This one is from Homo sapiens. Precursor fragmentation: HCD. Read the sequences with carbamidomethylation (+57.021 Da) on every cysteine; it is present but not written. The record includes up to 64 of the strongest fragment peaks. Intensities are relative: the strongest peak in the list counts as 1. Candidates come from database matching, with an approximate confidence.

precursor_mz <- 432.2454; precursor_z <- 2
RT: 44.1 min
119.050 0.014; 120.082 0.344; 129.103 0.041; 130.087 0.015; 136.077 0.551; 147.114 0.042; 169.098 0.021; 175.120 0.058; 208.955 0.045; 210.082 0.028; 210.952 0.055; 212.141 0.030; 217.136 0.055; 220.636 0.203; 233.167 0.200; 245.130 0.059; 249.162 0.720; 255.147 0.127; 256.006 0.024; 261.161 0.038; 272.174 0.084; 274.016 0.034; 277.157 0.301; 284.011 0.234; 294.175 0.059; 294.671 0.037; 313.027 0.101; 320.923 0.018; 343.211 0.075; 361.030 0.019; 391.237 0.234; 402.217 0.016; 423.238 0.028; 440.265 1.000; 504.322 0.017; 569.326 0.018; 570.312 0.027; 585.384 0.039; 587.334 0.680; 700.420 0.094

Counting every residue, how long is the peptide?
It contains 7 residues.

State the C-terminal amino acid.
Residue: arginine (R).

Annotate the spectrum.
{"y4": 440.265, "a2": 249.162, "y5": 587.334, "imm Y": 136.077, "imm F": 120.082, "b2": 277.157, "y4^2": 220.636, "int(LF-CO)": 233.167, "y2-NH3": 255.147, "y6": 700.420, "y2": 272.174, "y3": 343.211, "int(FP)": 245.130, "y1": 175.120, "int(FP-CO)": 217.136, "int(LF)": 261.161, "parent-H2O^2": 423.238, "y5-NH3": 570.312, "int(PA)": 169.098}

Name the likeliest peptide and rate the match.
YLFPAPR
Confidence in the match: very strong, 99%

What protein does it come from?
Peptidase inhibitor R3HDML (R3HDML, Q9H3Y0), residues 145 to 151.

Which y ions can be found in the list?
y1, y2, y3, y4, y5 and y6.

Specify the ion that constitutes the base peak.
The peak at m/z 440.265 is y4: the last 4 residues (PAPR), charge 1+.